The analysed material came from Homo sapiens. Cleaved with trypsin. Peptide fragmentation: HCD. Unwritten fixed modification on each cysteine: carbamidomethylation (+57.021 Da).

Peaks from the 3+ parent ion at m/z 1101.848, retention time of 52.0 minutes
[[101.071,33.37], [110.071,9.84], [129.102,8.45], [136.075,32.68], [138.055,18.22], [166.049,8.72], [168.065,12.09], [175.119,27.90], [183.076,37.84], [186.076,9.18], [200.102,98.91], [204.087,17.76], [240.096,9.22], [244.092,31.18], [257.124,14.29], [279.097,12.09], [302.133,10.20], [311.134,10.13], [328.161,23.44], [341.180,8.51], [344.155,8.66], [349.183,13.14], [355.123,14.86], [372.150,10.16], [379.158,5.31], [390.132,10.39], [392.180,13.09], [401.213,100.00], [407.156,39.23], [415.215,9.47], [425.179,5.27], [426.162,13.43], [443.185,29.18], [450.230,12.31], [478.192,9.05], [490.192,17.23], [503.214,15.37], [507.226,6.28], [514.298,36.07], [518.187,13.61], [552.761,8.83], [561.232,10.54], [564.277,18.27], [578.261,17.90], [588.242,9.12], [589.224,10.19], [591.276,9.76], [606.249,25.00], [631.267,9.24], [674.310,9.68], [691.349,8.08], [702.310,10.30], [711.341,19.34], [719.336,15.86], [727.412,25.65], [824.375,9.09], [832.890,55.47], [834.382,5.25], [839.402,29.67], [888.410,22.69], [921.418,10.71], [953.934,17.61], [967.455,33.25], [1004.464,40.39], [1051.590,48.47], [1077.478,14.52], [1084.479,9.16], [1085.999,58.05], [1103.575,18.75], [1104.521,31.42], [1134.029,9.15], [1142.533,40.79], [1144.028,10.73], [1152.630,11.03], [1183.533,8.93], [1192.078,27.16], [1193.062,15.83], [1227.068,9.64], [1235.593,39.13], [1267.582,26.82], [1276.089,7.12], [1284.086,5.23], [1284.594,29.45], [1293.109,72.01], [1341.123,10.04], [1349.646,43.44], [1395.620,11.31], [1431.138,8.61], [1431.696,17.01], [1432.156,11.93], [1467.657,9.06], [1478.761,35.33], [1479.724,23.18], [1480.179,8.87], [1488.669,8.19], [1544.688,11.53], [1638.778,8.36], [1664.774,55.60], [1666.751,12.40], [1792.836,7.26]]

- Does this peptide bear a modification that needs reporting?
  Yes, record deamidation on N7.

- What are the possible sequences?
  AQQDYLN(deam)SVIYTNQPTAQYHQQFNTSSR, very strong

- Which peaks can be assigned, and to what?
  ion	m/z
y(1) +R	175.119
y(3) +SS	349.183
y(4) +T	450.230
y(5) +N	564.277
y(6) +F	711.341
y(7) +Q	839.402
y(8) +Q	967.455
y(9) +H	1104.521
y(9)++	552.761
y(10) +Y	1267.582
y(11) +Q	1395.620
y(14) +PTA	1664.774
y(14)++	832.890
y(15) +Q	1792.836
y(16)++ +N	953.934
y(17)++ +T	1004.464
y(18)++ +Y	1085.999
y(19)++ +I	1142.533
y(20)++ +V	1192.078
y(21)++ +S	1235.593
y(22)++ +N(deam)	1293.109
y(23)++ +L	1349.646
y(25)++ +DY	1488.669
b(2) +AQ	200.102
b(3) +Q	328.161
b(4) +D	443.185
b(5) +Y	606.249
b(6) +L	719.336
y(14)-NH3++	824.375
y(15)-NH3++	888.410
y(18)-NH3++	1077.478
y(19)-NH3++	1134.029
y(21)-NH3++	1227.068
y(22)-H2O++	1284.086
y(22)-NH3++	1284.594
y(23)-NH3++	1341.123
y(25)-NH3++	1480.179
b(2)-NH3	183.076
b(3)-NH3	311.134
b(4)-H2O	425.179
b(4)-NH3	426.162
b(5)-H2O	588.242
b(5)-NH3	589.224
b(6)-NH3	702.310
internal-QD	244.092
internal-QQ	257.124
internal-DY	279.097
internal-N(deam)SV	302.133
internal-TNQ	344.155
internal-QQD	372.150
internal-YTN	379.158
internal-DYL	392.180
internal-QDY	407.156
internal-LN(deam)SV	415.215
imm Q	101.071
imm H	110.071
imm Y	136.075

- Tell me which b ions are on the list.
  b2, b3, b4, b5 and b6.